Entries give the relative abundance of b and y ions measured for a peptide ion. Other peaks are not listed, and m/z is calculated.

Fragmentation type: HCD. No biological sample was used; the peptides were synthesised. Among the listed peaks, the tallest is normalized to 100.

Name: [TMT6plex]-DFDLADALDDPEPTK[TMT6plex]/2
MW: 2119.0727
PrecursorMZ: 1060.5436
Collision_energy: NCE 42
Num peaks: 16
345.197 43 b1
376.276 34 y1
477.323 8 y2
492.266 11 b2
574.376 75 y3
607.292 100 b3
703.419 4 y4
720.377 20 b4
791.414 10 b5
800.472 28 y5
906.441 33 b6
915.498 2 y6
977.478 8 b7
1090.562 2 b8
1205.589 3 b9
1320.616 4 b10

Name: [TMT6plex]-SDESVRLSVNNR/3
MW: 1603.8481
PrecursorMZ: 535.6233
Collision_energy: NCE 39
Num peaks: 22
175.119 64 y1
289.162 9 y2
317.202 9 b1
351.698 2 y6(2+)
403.205 20 y3
429.749 7 y7(2+)
432.229 87 b2
452.240 47 b6(2+)
479.283 9 y8(2+)
502.273 20 y4
508.782 7 b7(2+)
522.799 62 y9(2+)
552.298 38 b8(2+)
561.272 44 b3
587.320 100 y10(2+)
589.305 56 y5
601.833 18 b9(2+)
648.304 47 b4
658.854 33 b10(2+)
702.389 44 y6
715.875 29 b11(2+)
747.372 11 b5

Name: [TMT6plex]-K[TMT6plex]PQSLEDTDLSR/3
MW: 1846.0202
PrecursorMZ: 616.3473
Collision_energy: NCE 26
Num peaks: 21
175.119 10 y1
294.218 32 b1(2+)
342.744 1 b2(2+)
375.235 50 y3
406.773 7 b3(2+)
450.289 6 b4(2+)
506.831 9 b5(2+)
571.353 11 b6(2+)
587.428 15 b1
591.310 27 y5
628.866 63 b7(2+)
630.807 19 y11(2+)
679.390 3 b8(2+)
706.337 5 y6
736.904 100 b9(2+)
793.445 12 b10(2+)
835.379 5 y7
836.962 12 b11(2+)
948.463 3 y8
1035.495 5 y9
1260.607 12 y11

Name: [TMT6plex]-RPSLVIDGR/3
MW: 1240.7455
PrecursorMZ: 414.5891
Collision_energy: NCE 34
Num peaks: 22
175.119 7 y1
193.639 6 b1(2+)
230.629 2 y4(2+)
232.140 100 y2
242.166 2 b2(2+)
280.164 1 y5(2+)
285.682 5 b3(2+)
342.224 7 b4(2+)
347.167 13 y3
386.271 2 b1
391.758 18 b5(2+)
428.748 1 y8(2+)
448.300 11 b6(2+)
460.251 21 y4
505.813 82 b7(2+)
534.324 7 b8(2+)
559.320 14 y5
672.404 2 y6
683.440 2 b4
759.436 1 y7
782.509 4 b5
856.489 4 y8

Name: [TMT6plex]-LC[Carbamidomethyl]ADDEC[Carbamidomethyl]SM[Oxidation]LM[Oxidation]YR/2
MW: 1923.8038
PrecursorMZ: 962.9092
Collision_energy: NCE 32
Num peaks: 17
175.119 37 y1
338.182 16 y2
343.254 78 b1
485.218 3 y3
503.285 38 b2
574.322 18 b3
598.302 5 y4
689.349 80 b4
804.376 100 b5
933.419 39 b6
992.400 4 y7
1093.449 20 b7
1121.442 11 y8
1180.481 18 b8
1236.469 8 y9
1327.517 14 b9
1440.601 8 b10

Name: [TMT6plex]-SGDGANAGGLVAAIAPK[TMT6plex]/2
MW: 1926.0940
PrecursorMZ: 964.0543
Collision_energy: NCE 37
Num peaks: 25
317.202 15 b1
374.224 2 b2
376.276 24 y1
473.328 100 y2
489.251 33 b3
544.366 28 y3
546.272 6 b4
617.309 7 b5
657.450 6 y4
728.487 6 y5
731.352 15 b6
799.524 7 y6
802.389 10 b7
859.411 7 b8
898.592 2 y7
916.432 26 b9
1029.516 22 b10
1125.719 2 y10
1128.585 14 b11
1196.756 1 y11
1199.622 15 b12
1270.659 16 b13
1383.743 9 b14
1438.858 1 y14
1454.780 6 b15

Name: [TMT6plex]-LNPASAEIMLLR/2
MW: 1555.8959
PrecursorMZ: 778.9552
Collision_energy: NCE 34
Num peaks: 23
175.119 49 y1
288.203 5 y2
343.254 90 b1
401.287 5 y3
457.297 100 b2
532.328 6 y4
550.810 4 y10(2+)
554.350 4 b3
625.387 13 b4
645.412 28 y5
712.419 10 b5
774.454 6 y6
783.456 11 b6
845.491 7 y7
912.499 46 b7
932.523 13 y8
1003.560 9 y9
1025.583 23 b8
1100.613 90 y10
1156.623 22 b9
1214.656 73 y11
1269.707 15 b10
1382.792 9 b11

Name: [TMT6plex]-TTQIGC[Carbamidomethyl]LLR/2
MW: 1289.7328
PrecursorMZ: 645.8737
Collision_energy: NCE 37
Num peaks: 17
175.119 100 y1
281.163 1 y4(2+)
288.203 10 y2
331.218 29 b1
366.215 2 y6(2+)
401.287 7 y3
432.266 18 b2
560.324 70 b3
561.318 14 y4
673.408 33 b4
730.430 47 b5
731.423 31 y6
859.482 26 y7
890.460 73 b6
960.530 51 y8
1003.544 43 b7
1116.628 26 b8

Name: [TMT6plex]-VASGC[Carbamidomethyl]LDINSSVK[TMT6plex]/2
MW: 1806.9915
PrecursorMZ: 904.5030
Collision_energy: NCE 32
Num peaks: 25
329.239 74 b1
376.276 81 y1
400.276 47 b2
475.344 21 y2
487.308 27 b3
544.329 12 b4
562.376 22 y3
649.408 26 y4
704.360 25 b5
740.387 2 y12(2+)
763.451 41 y5
817.444 19 b6
876.535 73 y6
932.471 100 b7
991.562 26 y7
1045.555 23 b8
1104.646 14 y8
1159.598 18 b9
1246.630 11 b10
1264.677 9 y9
1321.698 21 y10
1333.662 14 b11
1408.730 31 y11
1432.730 19 b12
1479.767 51 y12